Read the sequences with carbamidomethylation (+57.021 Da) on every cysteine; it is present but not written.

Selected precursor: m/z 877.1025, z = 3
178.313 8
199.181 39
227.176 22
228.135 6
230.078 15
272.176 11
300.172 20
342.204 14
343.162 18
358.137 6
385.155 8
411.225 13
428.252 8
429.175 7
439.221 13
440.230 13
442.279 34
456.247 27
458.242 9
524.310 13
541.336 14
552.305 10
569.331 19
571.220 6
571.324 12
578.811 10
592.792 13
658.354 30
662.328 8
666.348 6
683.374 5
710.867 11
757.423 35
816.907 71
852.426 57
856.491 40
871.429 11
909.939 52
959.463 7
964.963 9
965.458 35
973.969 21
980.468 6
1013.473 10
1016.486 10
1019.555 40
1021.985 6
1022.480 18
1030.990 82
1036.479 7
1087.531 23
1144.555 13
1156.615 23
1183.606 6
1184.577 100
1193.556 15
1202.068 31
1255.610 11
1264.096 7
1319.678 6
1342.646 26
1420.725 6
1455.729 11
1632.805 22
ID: LLDNLNQDAPDTYHYVVSEPLGR (99%)
PTMs: none; Chemical formula: C116H177N31O39; Intensity explained: 75%; Bonds covered: 17 of 22; From protein: Deoxyribonuclease-1 (DNASE1, P24855); Location: 73-95; Neutral mass: 2628.286 Da; Order not fixed by the main ion series: P10-D11, P20-R23
Fragment matches: y18(2+) (1030.990), y14(2+) (816.907), y15(2+) (852.426), y16(2+) (909.939), y9 (1019.555), y8 (856.491), a2 (199.181), y7 (757.423), y17-NH3(2+) (965.458), y4 (442.279), y21(2+) (1202.068), y6 (658.354), b4 (456.247), y10 (1156.615), y19(2+) (1087.531), b2 (227.176), y14 (1632.805), y17(2+) (973.969), b5 (569.331), LDN internal (343.162), y18-NH3(2+) (1022.480), DN internal (230.078), y21-NH3(2+) (1193.556), b3 (342.204), a5 (541.336), b4-NH3 (439.221), y20(2+) (1144.555), y5 (571.324), y12(2+) (710.867), p-NH3(3+) (871.429), y10(2+) (578.811), b5-NH3 (552.305), y17-H2O(2+) (964.963), a4 (428.252), NQDA internal (429.175), y12 (1420.725), y18-H2O(2+) (1021.985), y11 (1319.678), b9-NH3 (980.468), NL internal (228.135), NQD internal (358.137), b6-NH3 (666.348), b6 (683.374)
Likely also present: WLISAPAGPDGVTSPMR [z=2] - b2 (300.172), y9 (959.463), y10 (1016.486), y12 (1184.577), y13 (1255.610), y14 (1342.646), y15 (1455.729)

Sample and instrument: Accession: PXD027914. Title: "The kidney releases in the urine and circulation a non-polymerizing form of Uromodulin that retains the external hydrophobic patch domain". Sample origin: Homo sapiens. The sample: method: Orbitrap Fusion Lumos, trypsin digest, EThcD. Proteins were proteolysed with trypsin. The experiment used HCD for fragmentation.